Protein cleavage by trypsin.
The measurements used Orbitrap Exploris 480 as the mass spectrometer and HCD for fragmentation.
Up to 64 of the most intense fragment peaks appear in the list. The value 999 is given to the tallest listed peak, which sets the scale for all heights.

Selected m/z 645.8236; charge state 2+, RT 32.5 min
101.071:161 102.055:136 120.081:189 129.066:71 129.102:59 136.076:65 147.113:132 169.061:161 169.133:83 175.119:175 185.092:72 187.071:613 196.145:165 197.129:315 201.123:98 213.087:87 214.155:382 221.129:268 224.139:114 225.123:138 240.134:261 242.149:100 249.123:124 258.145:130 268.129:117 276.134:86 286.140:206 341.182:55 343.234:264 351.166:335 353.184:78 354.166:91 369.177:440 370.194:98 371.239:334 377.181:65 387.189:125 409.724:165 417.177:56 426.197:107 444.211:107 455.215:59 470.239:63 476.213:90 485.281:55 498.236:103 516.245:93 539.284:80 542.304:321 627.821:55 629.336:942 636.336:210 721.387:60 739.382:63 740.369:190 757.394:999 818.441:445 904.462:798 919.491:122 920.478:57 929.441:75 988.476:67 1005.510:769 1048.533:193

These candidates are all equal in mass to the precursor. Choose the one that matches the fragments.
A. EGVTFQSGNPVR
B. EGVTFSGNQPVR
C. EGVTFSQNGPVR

Option A: EGVTFQSGNPVR.

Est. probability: 99%
What each peak is: 101.071 = imm(Q); 102.055 = a1; 120.081 = imm(F); 169.061 = b2-H2O; 169.133 = PV-CO internal; 175.119 = y1; 187.071 = b2; 197.129 = PV internal; 201.123 = VT internal; 221.129 = TF-CO internal; 249.123 = TF internal; 258.145 = a3; 268.129 = b3-H2O; 276.134 = FQ internal; 286.140 = b3; 369.177 = b4-H2O; 370.194 = y7-H2O(2+); 371.239 = y3; 377.181 = TFQ internal; 387.189 = b4; 485.281 = y4; 516.245 = b5-H2O; 542.304 = y5; 629.336 = y6; 739.382 = y7-H2O; 740.369 = y7-NH3; 757.394 = y7; 904.462 = y8; 988.476 = y9-NH3; 1005.510 = y9
Probably co-isolated: QIETPSYQPVK [z=2] - 147.113 = y1; 242.149 = b2; 343.234 = y3; 721.387 = y6; 818.441 = y7; 919.491 = y8; 1048.533 = y9